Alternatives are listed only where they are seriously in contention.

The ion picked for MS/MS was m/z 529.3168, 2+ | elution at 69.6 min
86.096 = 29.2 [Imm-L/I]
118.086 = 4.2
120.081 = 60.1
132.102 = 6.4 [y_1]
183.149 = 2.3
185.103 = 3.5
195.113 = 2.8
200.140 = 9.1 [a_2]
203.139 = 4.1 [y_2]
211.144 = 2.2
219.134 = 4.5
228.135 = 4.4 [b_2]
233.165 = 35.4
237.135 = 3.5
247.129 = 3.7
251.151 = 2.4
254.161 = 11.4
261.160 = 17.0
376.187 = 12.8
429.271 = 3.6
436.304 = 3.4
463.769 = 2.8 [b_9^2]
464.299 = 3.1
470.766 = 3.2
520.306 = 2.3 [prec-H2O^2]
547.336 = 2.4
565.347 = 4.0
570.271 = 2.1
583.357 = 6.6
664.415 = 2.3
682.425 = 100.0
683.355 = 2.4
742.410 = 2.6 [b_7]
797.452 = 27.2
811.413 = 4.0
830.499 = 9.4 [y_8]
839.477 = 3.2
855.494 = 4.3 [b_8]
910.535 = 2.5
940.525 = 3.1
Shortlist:
* NITDKGIIAL 0.90
Error: +1.1 ppm
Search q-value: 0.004
Taxon: Homo sapiens
Observed mass: 1056.619 Da
Probable co-eluting peptide: FLDPRPLTV, charge 2, m/z 529.31; its peaks: 118.086 is y_1; 219.134 is y_2; 261.160 is b_2; 376.187 is b_3; 429.271 is y_4; 682.425 is y_6; 797.452 is y_7; 839.477 is b_7; 910.535 is y_8; 940.525 is b_8

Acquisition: The biological source of the sample is Homo sapiens. The study characterises the HLA class I immunopeptidome of an Ewing sarcoma cell line expressing HLA-A*02:01 to find presented epitopes of the tumour-associated antigen LOXHD1. Cells were analysed before and after interferon gamma exposure, and the eluted peptides were fractionated into pools before LC-MS. Recorded for this sample: run type: fraction series; strain: SK-N-MC expressing HLA-A*02:01; material: cells; health: Ewing sarcoma; treatment: interferon gamma; dose: 100 IU/mL; time: 24 h; extract: HLA class I peptides (bb7.2 immunoprecipitation); fraction: 3. Protease digestion: not performed. These are HCD spectra acquired on Orbitrap Fusion.